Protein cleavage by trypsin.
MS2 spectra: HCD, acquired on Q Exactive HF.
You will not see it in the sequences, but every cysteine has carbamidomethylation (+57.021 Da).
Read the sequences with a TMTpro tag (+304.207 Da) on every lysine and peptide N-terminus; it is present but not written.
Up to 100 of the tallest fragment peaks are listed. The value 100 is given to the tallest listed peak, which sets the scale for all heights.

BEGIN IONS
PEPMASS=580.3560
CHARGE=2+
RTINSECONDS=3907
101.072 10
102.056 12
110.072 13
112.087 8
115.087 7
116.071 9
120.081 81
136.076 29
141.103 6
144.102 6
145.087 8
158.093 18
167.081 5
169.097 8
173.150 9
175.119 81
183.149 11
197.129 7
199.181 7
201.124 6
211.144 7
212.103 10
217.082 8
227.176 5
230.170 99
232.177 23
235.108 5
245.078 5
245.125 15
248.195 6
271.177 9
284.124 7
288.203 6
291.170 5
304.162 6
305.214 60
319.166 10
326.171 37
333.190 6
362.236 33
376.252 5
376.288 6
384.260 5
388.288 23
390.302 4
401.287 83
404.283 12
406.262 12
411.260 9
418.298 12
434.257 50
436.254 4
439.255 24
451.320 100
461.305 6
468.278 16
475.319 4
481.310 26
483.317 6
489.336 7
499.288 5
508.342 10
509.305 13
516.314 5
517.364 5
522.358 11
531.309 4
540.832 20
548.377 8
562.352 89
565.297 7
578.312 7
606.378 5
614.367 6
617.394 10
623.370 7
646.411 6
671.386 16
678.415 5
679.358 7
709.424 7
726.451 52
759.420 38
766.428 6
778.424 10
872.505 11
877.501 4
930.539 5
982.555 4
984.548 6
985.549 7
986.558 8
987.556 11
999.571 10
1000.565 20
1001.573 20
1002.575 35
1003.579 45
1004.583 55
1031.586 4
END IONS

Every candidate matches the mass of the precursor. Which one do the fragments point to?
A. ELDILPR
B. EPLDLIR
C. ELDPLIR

Candidate B.

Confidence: confident
Ion assignments:
y1 175.12
y2 288.20
y3 401.29
y4 516.31
y6 726.45
b1 434.26
b2 531.31
b4 759.42
b5 872.51
y1-NH3 158.09
y2-NH3 271.18
y3-NH3 384.26
y4-NH3 499.29
y6-NH3 709.42
a1 406.26
internal PLD 326.17
internal PLDL 439.26
imm. E 102.06
imm. R-NH3 112.09
cleaved tag 305.21